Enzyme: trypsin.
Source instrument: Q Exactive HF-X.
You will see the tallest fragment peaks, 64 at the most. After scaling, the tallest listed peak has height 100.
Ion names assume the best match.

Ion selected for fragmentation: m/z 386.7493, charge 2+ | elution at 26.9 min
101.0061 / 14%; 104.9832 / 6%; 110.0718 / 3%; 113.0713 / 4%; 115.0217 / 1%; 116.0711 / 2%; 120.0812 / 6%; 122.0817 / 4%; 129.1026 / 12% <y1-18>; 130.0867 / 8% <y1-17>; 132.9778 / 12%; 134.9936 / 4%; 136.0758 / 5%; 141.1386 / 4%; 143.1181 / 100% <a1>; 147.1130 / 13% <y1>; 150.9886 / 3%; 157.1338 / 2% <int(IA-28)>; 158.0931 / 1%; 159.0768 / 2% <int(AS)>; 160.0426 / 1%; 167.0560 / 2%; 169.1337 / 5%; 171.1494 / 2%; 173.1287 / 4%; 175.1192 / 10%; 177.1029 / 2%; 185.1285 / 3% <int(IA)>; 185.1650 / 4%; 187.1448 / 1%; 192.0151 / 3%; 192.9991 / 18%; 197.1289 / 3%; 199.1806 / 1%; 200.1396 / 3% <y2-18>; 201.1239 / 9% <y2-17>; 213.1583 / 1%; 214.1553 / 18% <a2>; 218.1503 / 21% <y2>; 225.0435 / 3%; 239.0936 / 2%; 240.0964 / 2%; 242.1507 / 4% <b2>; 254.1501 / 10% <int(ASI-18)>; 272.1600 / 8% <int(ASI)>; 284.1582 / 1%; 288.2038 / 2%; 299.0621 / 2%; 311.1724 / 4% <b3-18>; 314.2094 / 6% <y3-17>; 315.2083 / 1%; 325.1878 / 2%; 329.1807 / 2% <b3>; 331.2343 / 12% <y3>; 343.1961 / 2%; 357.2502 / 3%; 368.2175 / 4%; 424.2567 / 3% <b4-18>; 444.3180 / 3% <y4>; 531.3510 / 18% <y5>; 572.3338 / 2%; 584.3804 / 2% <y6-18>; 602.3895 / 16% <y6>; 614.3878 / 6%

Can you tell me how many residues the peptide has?
The peptide is 7 residues long.

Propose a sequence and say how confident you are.
[+57.0215]-LASIIAK
Estimated confidence: 90%
Alternative assignments: n/a